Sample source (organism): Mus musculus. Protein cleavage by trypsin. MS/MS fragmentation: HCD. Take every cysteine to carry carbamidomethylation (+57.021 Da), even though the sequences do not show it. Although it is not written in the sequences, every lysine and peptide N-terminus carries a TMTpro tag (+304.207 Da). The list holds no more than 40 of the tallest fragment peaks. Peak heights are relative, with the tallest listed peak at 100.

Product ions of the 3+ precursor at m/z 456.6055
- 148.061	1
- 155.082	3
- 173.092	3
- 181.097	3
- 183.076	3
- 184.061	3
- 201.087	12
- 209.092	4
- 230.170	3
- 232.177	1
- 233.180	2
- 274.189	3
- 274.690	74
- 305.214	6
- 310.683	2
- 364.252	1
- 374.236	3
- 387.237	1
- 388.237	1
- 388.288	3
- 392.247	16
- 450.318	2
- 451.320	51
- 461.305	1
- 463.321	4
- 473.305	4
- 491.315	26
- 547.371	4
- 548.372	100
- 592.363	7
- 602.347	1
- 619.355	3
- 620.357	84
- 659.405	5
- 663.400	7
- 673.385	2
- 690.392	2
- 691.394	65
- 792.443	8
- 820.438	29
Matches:
* SVEAEPK, probability 0.99
Mods: only the fixed ones
Chemical formula: C48[13C]14H104N10[15N]4O19
Calculated monoisotopic mass: 1366.7953 Da
Mass error: -0.5 ppm
Intensity explained: 91%
Cleavages seen: 6 of 6
From protein: Oxysterol-binding protein-related protein 1 (Osbpl1a, Q91XL9)
Residues: 683-689
Ion assignments:
451.320	y1
548.372	y2
274.690	y2++
392.247	b1
491.315	b2
620.357	b3
691.394	b4
820.438	b5
659.405	y3-H2O
473.305	b2-H2O
602.347	b3-H2O
673.385	b4-H2O
364.252	a1
463.321	a2
592.363	a3
663.400	a4
792.443	a5
173.092	int. EA-CO
183.076	int. EA-H2O
201.087	int. EA
305.214	intact tag